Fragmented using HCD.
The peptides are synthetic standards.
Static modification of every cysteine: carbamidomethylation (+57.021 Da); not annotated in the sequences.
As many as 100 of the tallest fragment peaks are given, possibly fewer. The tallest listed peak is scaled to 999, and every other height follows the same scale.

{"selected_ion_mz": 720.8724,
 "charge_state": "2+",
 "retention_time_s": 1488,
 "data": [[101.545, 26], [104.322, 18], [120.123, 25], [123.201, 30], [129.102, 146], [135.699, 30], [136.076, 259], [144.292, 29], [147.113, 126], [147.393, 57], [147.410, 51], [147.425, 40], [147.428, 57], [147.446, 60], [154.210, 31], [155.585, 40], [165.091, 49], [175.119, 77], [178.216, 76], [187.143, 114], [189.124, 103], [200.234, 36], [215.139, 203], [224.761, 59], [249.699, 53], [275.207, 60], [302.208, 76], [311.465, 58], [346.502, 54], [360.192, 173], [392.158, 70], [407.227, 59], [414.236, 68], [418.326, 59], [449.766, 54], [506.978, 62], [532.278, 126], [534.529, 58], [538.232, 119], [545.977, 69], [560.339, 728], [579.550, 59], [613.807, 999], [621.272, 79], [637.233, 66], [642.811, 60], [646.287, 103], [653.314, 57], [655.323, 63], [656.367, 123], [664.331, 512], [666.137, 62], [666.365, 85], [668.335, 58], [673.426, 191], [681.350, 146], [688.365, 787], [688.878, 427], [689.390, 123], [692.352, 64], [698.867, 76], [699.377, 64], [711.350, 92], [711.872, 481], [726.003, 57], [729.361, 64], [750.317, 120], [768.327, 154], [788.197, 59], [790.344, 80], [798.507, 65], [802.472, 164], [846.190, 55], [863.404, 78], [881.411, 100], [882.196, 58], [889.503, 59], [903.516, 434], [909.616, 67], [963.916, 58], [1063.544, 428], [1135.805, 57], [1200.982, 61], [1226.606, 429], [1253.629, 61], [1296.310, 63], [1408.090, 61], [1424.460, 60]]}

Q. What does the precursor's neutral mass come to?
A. The m/z less the proton mass (1.00728), all multiplied by 2, is 1439.730 Da.

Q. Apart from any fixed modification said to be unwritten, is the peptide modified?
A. No, nothing to report.

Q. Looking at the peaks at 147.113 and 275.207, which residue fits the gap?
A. The interval measures 128.094 and matches lysine (K), residue mass 128.095.

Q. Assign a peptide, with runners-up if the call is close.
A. ITYCTEIPSTKK (confidence 99%)

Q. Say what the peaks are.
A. 129.102 y1-H2O, 136.076 imm(Y), 147.113 y1, 187.143 a2, 215.139 b2, 275.207 y2, 360.192 b3-H2O, 414.236 int. PSTK, 532.278 y9²⁺, 538.232 b4, 560.339 y5, 613.807 y10²⁺, 621.272 b5-H2O, 655.323 y11-H2O²⁺, 664.331 y11²⁺, 673.426 y6, 711.872 precursor-H2O²⁺, 750.317 b6-H2O, 768.327 b6, 802.472 y7, 863.404 b7-H2O, 881.411 b7, 903.516 y8, 1063.544 y9, 1226.606 y10

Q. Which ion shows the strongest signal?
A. What appears at m/z 613.807 is y10²⁺, namely the last 10 residues (YCTEIPSTKK), charge 2+.

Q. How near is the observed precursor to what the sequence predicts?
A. The m/z should be 720.8738 in theory, so the error is -1.9 ppm.

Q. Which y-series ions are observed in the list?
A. y1, y2, y5, y6, y7, y8, y9, y10 and y11.

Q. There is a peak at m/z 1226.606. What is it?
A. m/z 1226.606 is identified as y10, representing the last 10 residues (YCTEIPSTKK), charge 1+.